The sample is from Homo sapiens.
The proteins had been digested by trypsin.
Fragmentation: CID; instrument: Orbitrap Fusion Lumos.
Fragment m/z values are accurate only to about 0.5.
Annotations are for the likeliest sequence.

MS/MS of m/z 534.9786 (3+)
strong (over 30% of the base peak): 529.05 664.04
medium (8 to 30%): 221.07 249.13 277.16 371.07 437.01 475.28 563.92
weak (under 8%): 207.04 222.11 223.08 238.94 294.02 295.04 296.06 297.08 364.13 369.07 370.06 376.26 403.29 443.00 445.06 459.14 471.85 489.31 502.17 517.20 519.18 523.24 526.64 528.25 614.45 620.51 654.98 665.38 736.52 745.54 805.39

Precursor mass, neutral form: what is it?
The neutral mass is 1601.914 Da, from (m/z − 1.00728) × 3.

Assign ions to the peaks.
376.26 -> y1; 403.29 -> y5++; 471.85 -> y6++; 563.92 -> y8++; 620.51 -> y9++; 664.04 -> y10++; 745.54 -> y11++; 277.16 -> b2; 614.45 -> b11++; 654.98 -> y10-H2O++; 437.01 -> y10-H2O+++; 249.13 -> a2

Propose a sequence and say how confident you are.
LYSLALHPNAFK[+229.1629], 0.99

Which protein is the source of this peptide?
DNA-dependent protein kinase catalytic subunit (PRKDC, P78527), residues 1063 to 1074.

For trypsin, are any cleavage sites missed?
No.